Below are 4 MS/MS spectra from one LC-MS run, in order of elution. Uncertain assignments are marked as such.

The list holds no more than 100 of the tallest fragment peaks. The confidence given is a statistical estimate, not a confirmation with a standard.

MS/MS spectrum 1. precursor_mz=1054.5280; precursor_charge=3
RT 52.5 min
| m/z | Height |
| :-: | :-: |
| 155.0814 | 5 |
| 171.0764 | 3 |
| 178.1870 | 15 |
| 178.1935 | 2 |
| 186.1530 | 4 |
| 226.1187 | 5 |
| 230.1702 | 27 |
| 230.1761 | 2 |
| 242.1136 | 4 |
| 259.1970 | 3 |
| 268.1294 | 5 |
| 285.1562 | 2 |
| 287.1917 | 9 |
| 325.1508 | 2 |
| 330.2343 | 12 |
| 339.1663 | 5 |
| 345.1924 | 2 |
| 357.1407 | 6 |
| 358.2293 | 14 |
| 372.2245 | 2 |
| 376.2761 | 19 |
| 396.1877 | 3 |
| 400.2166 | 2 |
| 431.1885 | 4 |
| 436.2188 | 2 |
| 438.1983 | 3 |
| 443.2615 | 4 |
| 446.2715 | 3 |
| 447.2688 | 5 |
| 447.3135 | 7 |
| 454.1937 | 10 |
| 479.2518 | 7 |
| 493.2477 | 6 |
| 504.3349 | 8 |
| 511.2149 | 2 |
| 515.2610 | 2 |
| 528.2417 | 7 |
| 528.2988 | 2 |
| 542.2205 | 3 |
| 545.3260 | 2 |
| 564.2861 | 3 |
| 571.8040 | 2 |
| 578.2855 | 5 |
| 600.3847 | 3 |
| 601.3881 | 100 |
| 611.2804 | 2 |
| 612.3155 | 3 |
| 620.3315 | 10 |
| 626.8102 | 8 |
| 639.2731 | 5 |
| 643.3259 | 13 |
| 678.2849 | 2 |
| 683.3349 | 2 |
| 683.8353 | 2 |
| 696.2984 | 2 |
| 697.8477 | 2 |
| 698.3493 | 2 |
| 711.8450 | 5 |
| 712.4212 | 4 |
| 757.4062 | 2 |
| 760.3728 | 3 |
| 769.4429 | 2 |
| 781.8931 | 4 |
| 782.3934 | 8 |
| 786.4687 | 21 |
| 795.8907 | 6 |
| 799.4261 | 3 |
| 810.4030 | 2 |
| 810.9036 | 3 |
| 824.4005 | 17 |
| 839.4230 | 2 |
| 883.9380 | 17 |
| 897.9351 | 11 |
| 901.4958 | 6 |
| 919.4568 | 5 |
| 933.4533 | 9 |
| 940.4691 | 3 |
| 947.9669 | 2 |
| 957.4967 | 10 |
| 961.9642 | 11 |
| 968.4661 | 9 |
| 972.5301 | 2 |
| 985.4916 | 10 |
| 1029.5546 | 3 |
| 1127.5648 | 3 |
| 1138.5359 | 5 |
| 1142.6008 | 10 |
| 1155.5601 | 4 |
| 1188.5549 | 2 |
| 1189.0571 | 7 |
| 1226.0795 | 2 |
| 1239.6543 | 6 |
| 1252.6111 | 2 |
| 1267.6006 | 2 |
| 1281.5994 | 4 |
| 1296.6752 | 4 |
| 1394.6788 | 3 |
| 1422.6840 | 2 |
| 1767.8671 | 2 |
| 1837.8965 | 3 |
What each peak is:
| m/z | ion |
|---|---|
| 376.2761 | y1 +K(tmt) |
| 447.3135 | y2 +A |
| 504.3349 | y3 +G |
| 601.3881 | y4 +P |
| 786.4687 | y6 +GQ |
| 901.4958 | y7 +D |
| 972.5301 | y8 +A |
| 1029.5546 | y9 +G |
| 1142.6008 | y10 +P(ox) |
| 571.8040 | y10^2 |
| 1239.6543 | y11 +P |
| 620.3315 | y11^2 |
| 1296.6752 | y12 +G |
| 287.1917 | b1 +(tmt)-G |
| 358.2293 | b2 +A |
| 528.2988 | b4 +P(ox)G |
| 643.3259 | b5 +D |
| 799.4261 | b6 +R |
| 400.2166 | b6^2 |
| 985.4916 | b8 +GE |
| 493.2477 | b8^2 |
| 1155.5601 | b10 +P(ox)G |
| 578.2855 | b10^2 |
| 1252.6111 | b11 +P |
| 626.8102 | b11^2 |
| 683.3349 | b12^2 +P(ox) |
| 1422.6840 | b13 +G |
| 711.8450 | b13^2 |
| 760.3728 | b14^2 +P |
| 795.8907 | b15^2 +A |
| 824.4005 | b16^2 +G |
| 897.9351 | b17^2 +F |
| 933.4533 | b18^2 +A |
| 961.9642 | b19^2 +G |
| 1188.5549 | b24^2 |
| 712.4212 | y5-NH3 |
| 769.4429 | y6-NH3 |
| 782.3934 | b6-NH3 |
| 839.4230 | b7-NH3 |
| 968.4661 | b8-NH3 |
| 1138.5359 | b10-NH3 |
| 259.1970 | a1 |
| 330.2343 | a2 |
| 957.4967 | a8 |
| 1127.5648 | a10 |
| 1394.6788 | a13 |
| 155.0814 | internal-GP |
| 171.0764 | internal-P(ox)G |
| 226.1187 | internal-QP |
| 242.1136 | internal-AP(ox)G |
| 268.1294 | internal-P(ox)GP |
| 325.1508 | internal-GPP(ox)G |
| 339.1663 | internal-P(ox)GPA |
| 357.1407 | internal-AP(ox)GD |
| 396.1877 | internal-P(ox)GPAG |
| 436.2188 | internal-PP(ox)GPA |
| 438.1983 | internal-P(ox)GPP(ox)G |
| 454.1937 | internal-PP(ox)GAD |
| 511.2149 | internal-PP(ox)GADG |
| 542.2205 | internal-P(ox)GADGQ |
| 230.1702 | whole tag |
| 683.8353 | b12^2 M+1 |
Possible identities:
* (tmt)-GAP(ox)GDRGEP(ox)GPP(ox)GPAGFAGPP(ox)GADGQPGAK(tmt) (0.75)

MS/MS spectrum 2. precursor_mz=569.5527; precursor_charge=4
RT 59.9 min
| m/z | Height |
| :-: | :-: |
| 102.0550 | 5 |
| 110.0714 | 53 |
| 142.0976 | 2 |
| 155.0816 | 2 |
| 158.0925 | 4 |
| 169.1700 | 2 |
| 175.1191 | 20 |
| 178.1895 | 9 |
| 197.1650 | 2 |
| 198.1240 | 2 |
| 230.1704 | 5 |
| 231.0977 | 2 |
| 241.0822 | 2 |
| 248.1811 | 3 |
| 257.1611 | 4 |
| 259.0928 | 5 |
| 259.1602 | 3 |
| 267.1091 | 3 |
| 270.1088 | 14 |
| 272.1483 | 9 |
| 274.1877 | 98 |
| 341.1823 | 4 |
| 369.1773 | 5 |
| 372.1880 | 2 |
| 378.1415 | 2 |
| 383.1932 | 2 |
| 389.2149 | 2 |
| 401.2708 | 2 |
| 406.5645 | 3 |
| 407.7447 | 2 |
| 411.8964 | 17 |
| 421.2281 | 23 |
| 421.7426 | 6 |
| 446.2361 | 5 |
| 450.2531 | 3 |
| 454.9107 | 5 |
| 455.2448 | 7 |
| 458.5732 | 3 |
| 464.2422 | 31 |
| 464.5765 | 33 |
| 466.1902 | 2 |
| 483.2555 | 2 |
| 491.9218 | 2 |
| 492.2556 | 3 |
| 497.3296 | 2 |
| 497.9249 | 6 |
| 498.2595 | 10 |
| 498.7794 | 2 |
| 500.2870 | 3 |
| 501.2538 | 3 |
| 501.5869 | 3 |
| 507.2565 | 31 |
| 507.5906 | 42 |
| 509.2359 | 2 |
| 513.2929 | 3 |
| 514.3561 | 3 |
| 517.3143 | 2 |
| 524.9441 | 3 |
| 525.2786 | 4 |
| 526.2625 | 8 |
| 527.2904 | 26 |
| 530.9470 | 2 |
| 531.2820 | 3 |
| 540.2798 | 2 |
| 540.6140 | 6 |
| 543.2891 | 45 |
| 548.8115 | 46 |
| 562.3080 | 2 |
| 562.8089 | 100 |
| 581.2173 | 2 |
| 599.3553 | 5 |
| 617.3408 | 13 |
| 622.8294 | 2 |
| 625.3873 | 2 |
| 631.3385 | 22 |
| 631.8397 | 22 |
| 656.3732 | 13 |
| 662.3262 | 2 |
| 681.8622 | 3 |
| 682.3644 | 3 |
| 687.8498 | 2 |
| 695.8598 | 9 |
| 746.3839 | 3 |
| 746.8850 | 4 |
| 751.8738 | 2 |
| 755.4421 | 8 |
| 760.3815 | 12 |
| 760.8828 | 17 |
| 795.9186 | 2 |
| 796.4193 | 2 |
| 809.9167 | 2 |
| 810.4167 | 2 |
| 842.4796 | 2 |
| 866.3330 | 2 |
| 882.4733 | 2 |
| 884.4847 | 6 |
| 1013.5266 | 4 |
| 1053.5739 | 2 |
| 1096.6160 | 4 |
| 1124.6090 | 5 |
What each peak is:
| m/z | ion |
|---|---|
| 175.1191 | y1 +R |
| 274.1877 | y2 +V |
| 389.2149 | y3 +D |
| 446.2361 | y4 +G |
| 543.2891 | y5 +P |
| 272.1483 | y5^2 |
| 656.3732 | y6 +L |
| 755.4421 | y7 +V |
| 884.4847 | y8 +E |
| 1013.5266 | y9 +E |
| 517.3143 | b2 +(tmt)-MR |
| 259.1602 | b2^2 |
| 842.4796 | b5 +VPE |
| 421.7426 | b5^2 |
| 450.2531 | b6^2 +G |
| 498.7794 | b7^2 +P |
| 1053.5739 | b8 +G |
| 527.2904 | b8^2 |
| 1124.6090 | b9 +A |
| 562.8089 | b9^2 |
| 631.3385 | b10^2 +H |
| 421.2281 | b10^3 |
| 695.8598 | b11^2 +E |
| 464.2422 | b11^3 |
| 760.3815 | b12^2 +E |
| 507.2565 | b12^3 |
| 809.9167 | b13^2 +V |
| 540.2798 | b13^3 |
| 158.0925 | y1-NH3 |
| 257.1611 | y2-NH3 |
| 372.1880 | y3-NH3 |
| 525.2786 | y5-H2O |
| 526.2625 | y5-NH3 |
| 498.2595 | y9-H2O^2 |
| 500.2870 | b2-NH3 |
| 599.3553 | b3-NH3 |
| 882.4733 | b6-NH3 |
| 622.8294 | b10-NH3^2 |
| 751.8738 | b12-NH3^2 |
| 1096.6160 | a9 |
| 155.0816 | internal-GP |
| 231.0977 | internal-EE-CO |
| 241.0822 | internal-EE-H2O |
| 259.0928 | internal-EE |
| 267.1091 | internal-HE |
| 270.1088 | internal-PGD |
| 369.1773 | internal-PGDV |
| 383.1932 | internal-VPEG |
| 509.2359 | internal-PEGPGA |
| 102.0550 | imm. E |
| 110.0714 | imm. H |
| 230.1704 | whole tag |
| 464.5765 | b11^3 M+1 |
| 507.5906 | b12^3 M+1 |
| 540.6140 | b13^3 M+1 |
| 631.8397 | b10^2 M+1 |
| 760.8828 | b12^2 M+1 |
| 810.4167 | b13^2 M+1 |
Possible identities:
* (tmt)-MRVPEGPGAHEEVLPGDVR picked at isotope +1 (0.99)
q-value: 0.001

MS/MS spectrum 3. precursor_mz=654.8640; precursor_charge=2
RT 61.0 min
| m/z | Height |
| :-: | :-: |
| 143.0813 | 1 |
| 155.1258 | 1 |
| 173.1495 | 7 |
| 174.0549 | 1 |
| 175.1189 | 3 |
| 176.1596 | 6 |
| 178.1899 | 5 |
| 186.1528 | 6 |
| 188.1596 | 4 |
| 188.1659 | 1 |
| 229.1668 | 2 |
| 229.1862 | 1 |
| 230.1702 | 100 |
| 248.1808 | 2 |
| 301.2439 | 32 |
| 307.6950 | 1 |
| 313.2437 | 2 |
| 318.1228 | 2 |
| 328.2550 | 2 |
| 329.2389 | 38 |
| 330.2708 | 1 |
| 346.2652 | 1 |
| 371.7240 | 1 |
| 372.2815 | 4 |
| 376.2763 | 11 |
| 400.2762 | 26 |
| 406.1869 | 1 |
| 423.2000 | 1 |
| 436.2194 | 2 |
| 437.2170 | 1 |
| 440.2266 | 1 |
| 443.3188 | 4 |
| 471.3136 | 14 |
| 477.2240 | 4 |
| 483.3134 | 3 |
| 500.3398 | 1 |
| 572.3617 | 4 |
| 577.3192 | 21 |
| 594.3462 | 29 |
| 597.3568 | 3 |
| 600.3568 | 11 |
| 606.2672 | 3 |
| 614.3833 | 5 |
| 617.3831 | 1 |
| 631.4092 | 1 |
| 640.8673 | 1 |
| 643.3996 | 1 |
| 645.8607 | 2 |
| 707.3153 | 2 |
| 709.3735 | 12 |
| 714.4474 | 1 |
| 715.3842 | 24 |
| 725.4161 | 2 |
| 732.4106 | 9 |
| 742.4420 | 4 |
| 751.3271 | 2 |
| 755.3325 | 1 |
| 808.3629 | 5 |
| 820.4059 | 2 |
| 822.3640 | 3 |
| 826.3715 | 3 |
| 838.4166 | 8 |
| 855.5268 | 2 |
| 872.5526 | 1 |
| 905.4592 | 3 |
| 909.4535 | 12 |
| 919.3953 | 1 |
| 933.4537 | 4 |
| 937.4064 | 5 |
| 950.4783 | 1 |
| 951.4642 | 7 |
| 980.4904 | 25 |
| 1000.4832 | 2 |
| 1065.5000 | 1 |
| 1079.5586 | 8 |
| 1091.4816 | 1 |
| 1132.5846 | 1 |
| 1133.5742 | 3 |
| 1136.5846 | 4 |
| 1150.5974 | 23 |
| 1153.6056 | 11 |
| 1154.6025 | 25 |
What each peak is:
| m/z | ion |
|---|---|
| 376.2763 | y1 +K(tmt) |
| 594.3462 | y2 +W(diox) |
| 709.3735 | y3 +D |
| 838.4166 | y4 +E |
| 909.4535 | y5 +A |
| 980.4904 | y6 +A |
| 329.2389 | b1 +(tmt)-V |
| 400.2762 | b2 +A |
| 471.3136 | b3 +A |
| 600.3568 | b4 +E |
| 715.3842 | b5 +D |
| 933.4537 | b6 +W(diox) |
| 577.3192 | y2-NH3 |
| 820.4059 | y4-H2O |
| 301.2439 | a1 |
| 372.2815 | a2 |
| 443.3188 | a3 |
| 572.3617 | a4 |
| 905.4592 | a6 |
| 645.8607 | precursor-H2O^2 |
| 143.0813 | internal-AA |
| 230.1702 | whole tag |
Possible identities:
* (tmt)-VAAEDW(diox)K(tmt) (0.90)
Precursor error: +0.6 ppm; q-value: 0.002

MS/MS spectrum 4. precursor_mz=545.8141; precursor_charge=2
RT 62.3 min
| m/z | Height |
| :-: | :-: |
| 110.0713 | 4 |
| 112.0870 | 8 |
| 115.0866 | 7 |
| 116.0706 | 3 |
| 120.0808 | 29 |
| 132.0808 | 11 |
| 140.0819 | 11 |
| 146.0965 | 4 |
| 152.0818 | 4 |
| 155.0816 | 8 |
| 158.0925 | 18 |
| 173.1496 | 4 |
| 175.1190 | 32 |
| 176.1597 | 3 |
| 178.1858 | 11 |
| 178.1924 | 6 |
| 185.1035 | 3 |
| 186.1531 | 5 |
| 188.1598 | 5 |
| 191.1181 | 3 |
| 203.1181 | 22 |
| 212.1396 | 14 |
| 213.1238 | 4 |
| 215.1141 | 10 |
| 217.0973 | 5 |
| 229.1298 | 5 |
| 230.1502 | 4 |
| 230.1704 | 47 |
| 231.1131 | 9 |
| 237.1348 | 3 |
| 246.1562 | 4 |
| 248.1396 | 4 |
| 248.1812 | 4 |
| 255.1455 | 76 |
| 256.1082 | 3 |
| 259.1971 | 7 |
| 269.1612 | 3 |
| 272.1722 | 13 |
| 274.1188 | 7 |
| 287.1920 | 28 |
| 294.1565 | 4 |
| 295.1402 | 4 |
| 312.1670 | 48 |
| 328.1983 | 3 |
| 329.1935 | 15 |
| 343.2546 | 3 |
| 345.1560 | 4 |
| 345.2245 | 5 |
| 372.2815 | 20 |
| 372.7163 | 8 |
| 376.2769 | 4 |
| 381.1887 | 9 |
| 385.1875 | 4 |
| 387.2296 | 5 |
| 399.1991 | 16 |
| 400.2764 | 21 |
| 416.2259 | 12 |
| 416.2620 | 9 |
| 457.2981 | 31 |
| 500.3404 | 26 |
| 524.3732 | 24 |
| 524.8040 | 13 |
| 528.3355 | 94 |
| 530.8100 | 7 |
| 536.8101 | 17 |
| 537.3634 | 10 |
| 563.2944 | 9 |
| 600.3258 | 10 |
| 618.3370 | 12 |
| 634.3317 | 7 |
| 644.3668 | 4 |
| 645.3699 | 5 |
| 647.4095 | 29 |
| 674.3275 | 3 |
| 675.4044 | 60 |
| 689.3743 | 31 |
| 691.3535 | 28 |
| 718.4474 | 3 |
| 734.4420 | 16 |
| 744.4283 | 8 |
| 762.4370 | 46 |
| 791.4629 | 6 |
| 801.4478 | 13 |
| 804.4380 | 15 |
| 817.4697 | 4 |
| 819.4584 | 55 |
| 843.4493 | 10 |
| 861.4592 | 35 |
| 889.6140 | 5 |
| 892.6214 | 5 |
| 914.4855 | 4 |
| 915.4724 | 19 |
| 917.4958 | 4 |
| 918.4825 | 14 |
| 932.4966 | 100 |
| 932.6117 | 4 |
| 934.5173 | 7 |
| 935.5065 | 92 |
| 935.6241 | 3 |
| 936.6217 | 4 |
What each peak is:
| m/z | ion |
|---|---|
| 175.1190 | y1 +R |
| 272.1722 | y2 +P |
| 329.1935 | y3 +G |
| 416.2259 | y4 +S |
| 563.2944 | y5 +F |
| 634.3317 | y6 +A |
| 691.3535 | y7 +G |
| 804.4380 | y8 +L |
| 287.1920 | b1 +(tmt)-G |
| 400.2764 | b2 +L |
| 457.2981 | b3 +G |
| 528.3355 | b4 +A |
| 675.4044 | b5 +F |
| 762.4370 | b6 +S |
| 819.4584 | b7 +G |
| 158.0925 | y1-NH3 |
| 255.1455 | y2-NH3 |
| 312.1670 | y3-NH3 |
| 399.1991 | y4-NH3 |
| 674.3275 | y7-NH3 |
| 744.4283 | b6-H2O |
| 801.4478 | b7-H2O |
| 259.1971 | a1 |
| 372.2815 | a2 |
| 500.3404 | a4 |
| 647.4095 | a5 |
| 734.4420 | a6 |
| 791.4629 | a7 |
| 536.8101 | precursor-H2O^2 |
| 155.0816 | internal-GP |
| 112.0870 | imm. R-NH3 |
| 120.0808 | imm. F |
| 230.1704 | whole tag |
Possible identities:
* (tmt)-GLGAFSGPR (0.99)
Precursor error: +0.2 ppm; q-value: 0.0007; Cleavage: one end was not made by the enzyme

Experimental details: Taxon: Homo sapiens. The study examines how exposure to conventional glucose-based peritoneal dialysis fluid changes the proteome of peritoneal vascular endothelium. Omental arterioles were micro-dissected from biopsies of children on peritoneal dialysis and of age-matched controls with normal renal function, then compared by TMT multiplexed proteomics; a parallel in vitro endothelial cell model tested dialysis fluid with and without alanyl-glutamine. Protease for the digest: trypsin. Precursors were fragmented using HCD; instrument: Q Exactive.